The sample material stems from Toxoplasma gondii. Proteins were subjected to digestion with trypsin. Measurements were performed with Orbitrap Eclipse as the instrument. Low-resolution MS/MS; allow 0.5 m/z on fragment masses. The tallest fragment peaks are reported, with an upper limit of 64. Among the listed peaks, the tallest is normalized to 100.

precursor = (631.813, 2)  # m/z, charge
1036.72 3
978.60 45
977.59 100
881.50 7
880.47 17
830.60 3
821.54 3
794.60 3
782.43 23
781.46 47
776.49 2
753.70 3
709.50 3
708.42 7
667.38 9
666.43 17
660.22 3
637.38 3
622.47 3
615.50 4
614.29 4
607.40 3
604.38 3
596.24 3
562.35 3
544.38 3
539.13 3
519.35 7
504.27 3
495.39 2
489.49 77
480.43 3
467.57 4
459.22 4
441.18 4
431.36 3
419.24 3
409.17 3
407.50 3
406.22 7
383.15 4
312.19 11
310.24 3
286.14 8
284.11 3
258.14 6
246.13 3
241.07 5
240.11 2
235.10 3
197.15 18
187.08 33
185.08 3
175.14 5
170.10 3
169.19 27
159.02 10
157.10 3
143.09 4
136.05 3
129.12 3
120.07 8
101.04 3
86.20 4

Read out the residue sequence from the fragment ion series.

Precursor: m/z 631.813; charge: 2+; neutral mass: 1261.611 Da.

We read the y series from the C-terminus, starting from water plus a proton (19.018):
y1 175.14: +156.12 = R
y2 246.13: +70.99 = A
y3 406.22: +160.09 = C(+57.02)
y4 519.35: +113.13 = L/I
y5 666.43: +147.08 = F
y6 781.46: +115.03 = D
y7 880.47: +99.01 = V
y8 977.59: +97.12 = P
Beyond the last y ion, up to the whole peptide (MH+): 285.03 = a mass that would fit E + R, or V + W

b series from the N-terminal end, starting value H+ (1.007):
b(n) 187.08: +186.07 = a mass that would fit W, or A + D, or E + G, or S + V
b(n) 286.14: +99.06 = V
b(n) 383.15: +97.01 = P

Together the steps give [186.07]VPVDFLC(cam)AR, with each open stretch written as its mass. Read L as L or I.

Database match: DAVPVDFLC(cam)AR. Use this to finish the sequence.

186.07: DA, 186.064 by calculation
Its calculated mass is 1261.613 Da, and the precursor gives 1261.611.

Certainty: 0.99
Assignments: 175.14 is y1+ | 246.13 is y2+ | 406.22 is y3+ | 519.35 is y4+ | 666.43 is y5+ | 781.46 is y6+ | 880.47 is y7+ | 977.59 is y8+ | 489.49 is y8++ | 187.08 is b2+ | 286.14 is b3+ | 383.15 is b4+ | 157.10 is y1-H2O+ | 169.19 is b2-H2O+ | 159.02 is a2+ | 258.14 is a3+ | 86.20 is Imm-L/I | 120.07 is Imm-F | 667.38 is y5+ isotope | 782.43 is y6+ isotope | 881.50 is y7+ isotope | 978.60 is y8+ isotope